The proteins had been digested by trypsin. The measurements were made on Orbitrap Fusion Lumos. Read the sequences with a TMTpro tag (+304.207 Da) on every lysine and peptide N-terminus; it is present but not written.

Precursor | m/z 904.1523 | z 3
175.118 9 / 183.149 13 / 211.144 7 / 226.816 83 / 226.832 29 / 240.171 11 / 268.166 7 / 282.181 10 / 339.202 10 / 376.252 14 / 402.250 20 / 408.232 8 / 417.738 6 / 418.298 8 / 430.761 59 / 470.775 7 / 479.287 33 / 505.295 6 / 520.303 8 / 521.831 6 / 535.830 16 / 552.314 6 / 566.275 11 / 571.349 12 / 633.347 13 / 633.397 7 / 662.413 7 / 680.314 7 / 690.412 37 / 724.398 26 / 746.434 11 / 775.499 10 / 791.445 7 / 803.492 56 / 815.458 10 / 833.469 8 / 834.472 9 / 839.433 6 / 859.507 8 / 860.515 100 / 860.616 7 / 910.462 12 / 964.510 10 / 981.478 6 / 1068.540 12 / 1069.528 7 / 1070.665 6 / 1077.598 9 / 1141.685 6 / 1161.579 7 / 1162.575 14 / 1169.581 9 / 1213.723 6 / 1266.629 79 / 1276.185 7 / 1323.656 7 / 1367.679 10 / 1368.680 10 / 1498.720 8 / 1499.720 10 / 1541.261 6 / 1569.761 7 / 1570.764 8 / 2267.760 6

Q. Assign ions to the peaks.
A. [(175.118, "y1 +R"), (552.314, "y4 +TYL"), (724.398, "y6 +AT"), (839.433, "y7 +D"), (910.462, "y8 +A"), (1068.540, "y10 +GT"), (1169.581, "y11 +T"), (1266.629, "y12 +P"), (1367.679, "y13 +T"), (1498.720, "y14 +M"), (1569.761, "y15 +A"), (520.303, "b2 +TN"), (633.397, "b3 +L"), (690.412, "b4 +G"), (803.492, "b5 +L"), (860.515, "b6 +G"), (1070.665, "b8 +PL"), (1141.685, "b9 +A"), (662.413, "a4"), (775.499, "a5"), (183.149, "int. PL-CO"), (211.144, "int. PL"), (268.166, "int. LGP"), (282.181, "int. PLA"), (339.202, "int. GPLA"), (1368.680, "y13 iso1"), (1499.720, "y14 iso1"), (1570.764, "y15 iso1")]

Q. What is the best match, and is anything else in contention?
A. TNLGLGPLAAMTPTGTADATTYLR (confidence 99%)

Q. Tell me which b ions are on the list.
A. b2, b3, b4, b5, b6, b8 and b9.

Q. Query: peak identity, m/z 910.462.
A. m/z 910.462 = y8; the last 8 residues (ADATTYLR), charge 1+.

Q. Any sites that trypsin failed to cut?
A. Missed cleavages: none.

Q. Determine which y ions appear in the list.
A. y1, y4, y6, y7, y8, y10, y11, y12, y13, y14 and y15.